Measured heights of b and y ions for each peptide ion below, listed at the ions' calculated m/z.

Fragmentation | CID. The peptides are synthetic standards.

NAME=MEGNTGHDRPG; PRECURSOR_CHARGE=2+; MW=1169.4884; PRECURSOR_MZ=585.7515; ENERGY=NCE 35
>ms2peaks
173.092   31 y2
261.090   61 b2
318.112   18 b3
319.654   47 y6 2+
329.193   355 y3
370.178   28 y7 2+
427.199   85 y8 2+
432.155   16 b4
444.220   250 y4
455.710   999 y9 2+
499.709   368 b9 2+
520.231   295 y10 2+
548.235   31 b10 2+
581.279   67 y5
638.300   335 y6
727.283   109 b7
739.348   268 y7
842.310   161 b8
853.391   139 y8
910.413   197 y9
998.411   268 b9
1039.455   264 y10

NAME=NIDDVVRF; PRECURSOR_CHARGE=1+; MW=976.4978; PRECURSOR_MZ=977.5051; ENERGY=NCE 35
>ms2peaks
322.187   17 y2
343.161   14 b3
421.256   31 y3
458.188   41 b4
520.324   625 y4
557.257   59 b5
635.351   999 y5
656.325   43 b6
750.378   62 y6
812.426   282 b7
863.462   33 y7

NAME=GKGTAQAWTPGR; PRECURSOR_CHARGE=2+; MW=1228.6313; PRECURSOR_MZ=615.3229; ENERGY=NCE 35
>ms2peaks
175.119   26 y1
186.124   106 b2
232.140   34 y2
243.145   32 b3
272.148   6 b6 2+
329.193   948 y3
344.182   67 y6 2+
344.193   67 b4
408.212   11 y7 2+
415.230   139 b5
430.241   944 y4
443.730   22 y8 2+
451.230   17 b9 2+
494.254   19 y9 2+
522.765   9 y10 2+
528.267   5 b11 2+
543.289   226 b6
586.812   60 y11 2+
687.357   755 y6
800.405   563 b8
815.416   709 y7
886.453   537 y8
901.453   736 b9
987.501   245 y9
998.505   25 b10
1044.522   999 y10
1055.527   58 b11

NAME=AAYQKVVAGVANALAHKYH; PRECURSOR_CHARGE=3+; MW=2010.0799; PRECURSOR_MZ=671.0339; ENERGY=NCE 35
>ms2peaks
224.121   1 y3 2+
306.145   33 b3
319.140   164 y2
328.169   29 y5 2+
331.187   11 b6 2+
384.711   66 y6 2+
416.240   22 b8 2+
420.230   77 y7 2+
434.203   70 b4
444.751   29 b9 2+
447.235   134 y3
477.251   84 y8 2+
494.285   74 b10 2+
512.770   115 y9 2+
529.803   40 b11 2+
562.298   121 b5
562.304   121 y10 2+
584.294   362 y4
586.825   95 b12 2+
590.815   138 y11 2+
622.343   396 b13 2+
626.333   311 y12 2+
655.331   491 y5
661.367   398 b6
675.867   36 y13 2+
714.404   30 b15 2+
725.402   678 y14 2+
760.435   182 b7
768.415   322 y6
782.933   105 b16 2+
789.449   667 y15 2+
831.472   192 b8
839.452   105 y7
846.981   223 b17 2+
853.478   210 y16 2+
888.494   148 b9
928.513   999 b18 2+
935.010   226 y17 2+
953.495   132 y8
970.529   23 y18 2+
987.562   140 b10
1024.532   89 y9
1058.599   72 b11
1123.601   18 y10
1172.642   21 b12
1180.622   20 y11
1243.679   47 b13
1251.659   11 y12
1350.728   5 y13
1356.763   11 b14
1427.801   26 b15
1449.796   2 y14
1564.859   2 b16

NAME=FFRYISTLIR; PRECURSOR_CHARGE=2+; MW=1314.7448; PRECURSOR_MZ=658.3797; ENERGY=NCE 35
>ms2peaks
288.203   54 y2
295.144   69 b2
295.187   69 y5 2+
364.200   12 b5 2+
401.287   50 y3
433.261   29 y7 2+
451.245   303 b3
458.240   35 b7 2+
502.335   197 y4
511.311   198 y8 2+
514.782   50 b8 2+
571.324   64 b9 2+
584.846   128 y9 2+
589.367   480 y5
614.309   380 b4
702.451   403 y6
727.393   146 b5
814.425   62 b6
865.514   999 y7
915.472   117 b7
1021.615   24 y8
1028.556   503 b8
1141.641   574 b9
1168.684   50 y9

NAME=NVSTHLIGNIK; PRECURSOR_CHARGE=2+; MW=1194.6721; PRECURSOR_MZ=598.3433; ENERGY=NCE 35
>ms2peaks
214.119   142 b2
260.197   116 y2
270.132   29 b5 2+
272.676   48 y5 2+
301.151   45 b3
329.218   49 y6 2+
374.240   111 y3
383.216   61 b7 2+
397.748   120 y7 2+
402.198   52 b4
411.727   48 b8 2+
431.261   483 y4
448.272   95 y8 2+
468.749   305 b9 2+
491.788   999 y9 2+
525.291   226 b10 2+
539.257   186 b5
541.322   697 y10 2+
544.345   412 y5
652.341   194 b6
657.429   266 y6
765.425   362 b7
794.488   348 y7
822.447   99 b8
895.536   222 y8
936.490   308 b9
982.568   778 y9
1049.574   260 b10
1081.636   14 y10

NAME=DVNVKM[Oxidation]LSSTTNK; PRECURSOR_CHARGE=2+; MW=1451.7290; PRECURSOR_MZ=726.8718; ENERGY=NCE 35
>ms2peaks
215.103   78 b2
261.156   105 y2
319.161   2 y6 2+
329.146   529 b3
352.176   3 b6 2+
362.203   116 y3
428.214   370 b4
449.221   8 y8 2+
452.234   8 b8 2+
463.251   132 y4
495.750   8 b9 2+
513.268   177 y9 2+
550.283   246 y5
556.309   47 b5
562.803   205 y10 2+
619.824   949 y11 2+
637.315   923 y6
669.358   999 y12 2+
703.344   151 b6
750.399   302 y7
816.428   215 b7
897.435   880 y8
903.460   138 b8
990.492   54 b9
1025.530   900 y9
1091.540   52 b10
1124.598   159 y10
1192.588   53 b11
1238.641   60 y11
1306.631   77 b12